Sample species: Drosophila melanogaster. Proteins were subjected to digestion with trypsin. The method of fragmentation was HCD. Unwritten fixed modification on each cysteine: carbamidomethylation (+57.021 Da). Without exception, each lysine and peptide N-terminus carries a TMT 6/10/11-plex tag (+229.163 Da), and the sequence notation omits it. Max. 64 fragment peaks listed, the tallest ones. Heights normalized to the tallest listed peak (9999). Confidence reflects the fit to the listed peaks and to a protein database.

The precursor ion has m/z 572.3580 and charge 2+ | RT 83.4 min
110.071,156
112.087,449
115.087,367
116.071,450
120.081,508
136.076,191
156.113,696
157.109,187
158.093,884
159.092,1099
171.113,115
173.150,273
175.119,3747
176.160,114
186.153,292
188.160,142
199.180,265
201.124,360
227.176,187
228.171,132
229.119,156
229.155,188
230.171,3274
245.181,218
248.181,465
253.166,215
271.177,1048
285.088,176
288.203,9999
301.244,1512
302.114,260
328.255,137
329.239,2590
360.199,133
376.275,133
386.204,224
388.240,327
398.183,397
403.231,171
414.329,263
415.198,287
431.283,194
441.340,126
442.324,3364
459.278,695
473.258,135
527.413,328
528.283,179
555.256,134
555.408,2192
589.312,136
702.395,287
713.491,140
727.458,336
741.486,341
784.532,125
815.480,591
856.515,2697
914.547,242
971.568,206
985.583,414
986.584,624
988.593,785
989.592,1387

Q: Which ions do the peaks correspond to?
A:
y2 288.20
y1 175.12
b2 442.32
intact tag 230.17
b5 856.52
b1 329.24
b3 555.41
a1 301.24
imm. W 159.09
y2-NH3 271.18
y1-NH3 158.09
y6 815.48
imm. R-NH3 112.09
DL-CO internal 201.12
b4 741.49
a3 527.41
IWD internal 415.20
y5 702.40
LI-CO internal 199.18
a2 414.33
WD internal 302.11
y3-NH3 386.20
y1-H2O 157.11
LI internal 227.18
LIWD internal 528.28
y3 403.23
DL internal 229.12
a4 713.49
y4 589.31

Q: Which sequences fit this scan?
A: VLIWDLR
Confidence in the match: firm

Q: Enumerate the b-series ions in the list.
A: b1, b2, b3, b4 and b5.